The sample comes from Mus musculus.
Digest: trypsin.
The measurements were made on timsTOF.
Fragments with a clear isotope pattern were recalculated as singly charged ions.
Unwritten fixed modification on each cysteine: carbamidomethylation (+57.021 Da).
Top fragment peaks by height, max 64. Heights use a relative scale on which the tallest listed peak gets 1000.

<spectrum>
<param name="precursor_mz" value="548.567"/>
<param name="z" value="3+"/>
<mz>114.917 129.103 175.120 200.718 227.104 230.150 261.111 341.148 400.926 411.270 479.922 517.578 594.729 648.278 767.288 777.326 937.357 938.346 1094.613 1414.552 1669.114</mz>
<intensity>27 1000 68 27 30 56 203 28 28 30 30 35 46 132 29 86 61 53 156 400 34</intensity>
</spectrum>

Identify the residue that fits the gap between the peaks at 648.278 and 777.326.
Gap 129.048: glutamate (E), residue mass 129.043.

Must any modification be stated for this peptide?
No, there is none to report.

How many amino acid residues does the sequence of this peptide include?
Length: 13 residues.

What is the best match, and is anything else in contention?
#1 TKPENHCEPCSER - 99%

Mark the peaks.
175.120	y1+
648.278	y5+
777.326	y6+
937.357	y7+
594.729	y9++
1414.552	y11+
230.150	b2+
341.148	internal-PEN

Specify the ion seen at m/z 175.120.
The m/z 175.120 peak is y1+, meaning the last residue (R), charge 1+.

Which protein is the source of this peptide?
Isoform VEGF-1 of Vascular endothelial growth factor A, long form (Vegfa, Q00731-2), residues 136 to 148.

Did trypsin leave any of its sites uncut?
No.

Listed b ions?
b2.